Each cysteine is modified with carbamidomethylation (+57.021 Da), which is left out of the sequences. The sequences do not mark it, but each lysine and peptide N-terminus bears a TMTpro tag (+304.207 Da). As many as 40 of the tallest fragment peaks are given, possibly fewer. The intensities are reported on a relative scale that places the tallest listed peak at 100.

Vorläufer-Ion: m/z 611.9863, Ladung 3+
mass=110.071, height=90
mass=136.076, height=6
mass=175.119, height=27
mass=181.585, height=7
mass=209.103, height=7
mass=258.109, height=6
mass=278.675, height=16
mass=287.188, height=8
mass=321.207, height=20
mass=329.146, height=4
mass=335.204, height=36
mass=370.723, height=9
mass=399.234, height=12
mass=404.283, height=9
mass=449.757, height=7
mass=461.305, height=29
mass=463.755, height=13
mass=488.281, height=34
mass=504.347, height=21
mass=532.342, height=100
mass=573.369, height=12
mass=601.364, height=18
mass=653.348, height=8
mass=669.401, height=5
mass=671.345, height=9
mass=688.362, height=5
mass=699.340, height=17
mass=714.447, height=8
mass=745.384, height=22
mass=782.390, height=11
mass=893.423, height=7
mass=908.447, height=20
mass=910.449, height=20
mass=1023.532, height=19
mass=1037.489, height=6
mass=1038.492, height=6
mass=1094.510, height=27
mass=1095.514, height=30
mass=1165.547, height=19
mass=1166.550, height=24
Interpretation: VGGHAAEYGAEALER, secure, 99%
Precursor mass error: +1.6 ppm
Matched intensity: 38%
Cleavages seen: 8 of 14
Organism: Bos taurus
Residues the ladder does not order: G3-A6, A10-E11, A12-E14
What each peak is: 175.12 = y1; 488.28 = y4; 688.36 = y6; 745.38 = y7; 908.45 = y8; 1037.49 = y9; 404.28 = b1; 461.31 = b2; 399.23 = b6^2; 463.76 = b7^2; 258.11 = int GAE; 329.15 = int GAEA; 110.07 = Imm-H; 136.08 = Imm-Y; 1038.49 = y9+i

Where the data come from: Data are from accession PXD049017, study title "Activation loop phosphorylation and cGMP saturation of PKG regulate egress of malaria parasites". The analysed material came from Plasmodium falciparum 3D7. Recorded for this sample: strain: 3D7; material: schizonts; treatment: compound 2 for 2 h then washout for 15 min; extract: phosphopeptides (SMOAC TiO2 and Fe-NTA), high pH reversed-phase fraction; tmt mix: PKG-GFP control, pkg T695A and pkg T695E lines (rapamycin treated), 3 biological x 2 technical replicates; fraction: 4. Proteolysis: trypsin. Run on Orbitrap Eclipse, fragmented with HCD.